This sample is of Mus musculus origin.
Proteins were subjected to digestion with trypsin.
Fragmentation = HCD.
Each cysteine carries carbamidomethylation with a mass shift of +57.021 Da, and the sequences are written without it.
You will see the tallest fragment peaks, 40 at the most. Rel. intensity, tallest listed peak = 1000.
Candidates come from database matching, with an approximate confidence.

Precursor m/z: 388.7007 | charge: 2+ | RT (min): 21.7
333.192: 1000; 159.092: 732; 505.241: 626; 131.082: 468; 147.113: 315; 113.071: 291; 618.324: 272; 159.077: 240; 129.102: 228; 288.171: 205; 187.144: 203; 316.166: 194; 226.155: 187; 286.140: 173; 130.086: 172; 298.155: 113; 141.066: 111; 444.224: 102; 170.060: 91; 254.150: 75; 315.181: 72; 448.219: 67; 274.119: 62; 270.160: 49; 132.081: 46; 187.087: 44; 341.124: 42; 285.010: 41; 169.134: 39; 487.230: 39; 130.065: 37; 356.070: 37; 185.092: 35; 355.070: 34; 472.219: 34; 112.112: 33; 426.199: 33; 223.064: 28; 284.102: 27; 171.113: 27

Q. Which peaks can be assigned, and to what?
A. y1 +K = 147.113; y2 +W = 333.192; y3 +D = 448.219; y4 +G = 505.241; y5 +I = 618.324; b2 +GT = 159.077; y1-H2O = 129.102; y1-NH3 = 130.086; y2-H2O = 315.181; y2-NH3 = 316.166; y4-H2O = 487.230; b2-H2O = 141.066; b3-H2O = 254.150; b5-H2O = 426.199; a2 = 131.082; int. IG = 171.113; int. IGD = 286.140; int. IGDW = 472.219; immonium W = 159.092

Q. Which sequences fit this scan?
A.
  GTIGDWK, firm